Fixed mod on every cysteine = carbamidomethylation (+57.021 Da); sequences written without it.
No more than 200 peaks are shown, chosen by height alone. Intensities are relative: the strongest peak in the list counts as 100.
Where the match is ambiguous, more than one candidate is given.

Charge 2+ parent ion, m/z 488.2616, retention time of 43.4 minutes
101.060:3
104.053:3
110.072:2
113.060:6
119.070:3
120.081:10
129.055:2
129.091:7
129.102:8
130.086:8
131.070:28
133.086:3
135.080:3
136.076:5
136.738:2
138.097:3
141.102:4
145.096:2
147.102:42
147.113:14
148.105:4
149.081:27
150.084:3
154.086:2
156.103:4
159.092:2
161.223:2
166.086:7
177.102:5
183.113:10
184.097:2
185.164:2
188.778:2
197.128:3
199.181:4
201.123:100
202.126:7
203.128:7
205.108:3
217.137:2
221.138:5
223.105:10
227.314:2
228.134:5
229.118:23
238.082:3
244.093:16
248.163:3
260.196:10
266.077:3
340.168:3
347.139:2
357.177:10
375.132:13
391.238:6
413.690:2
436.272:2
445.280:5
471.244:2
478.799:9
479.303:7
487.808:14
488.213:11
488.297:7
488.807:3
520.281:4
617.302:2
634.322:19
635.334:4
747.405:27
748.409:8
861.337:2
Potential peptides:
#1 DLINEMIK - 99%
PTMs: none; Error: -2.1 ppm; Explained intensity: 49%; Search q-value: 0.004; Precursor neutral mass: 974.509 Da
Assigned peaks: imm(M) (104.05); y1-H2O (129.10); y1-NH3 (130.09); y1 (147.11); a2 (201.12); a2+i (202.13); internal-IN (228.13); b2 (229.12); internal-NE (244.09); y2 (260.20); internal-INE (357.18); internal-NEM (375.13); y3 (391.24); internal-INEM (488.21); y4 (520.28); y5 (634.32); y6 (747.41); y6+i (748.41)

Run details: Proteolysis was carried out with trypsin. Instrument used: Q Exactive HF. Fragmentation used: HCD.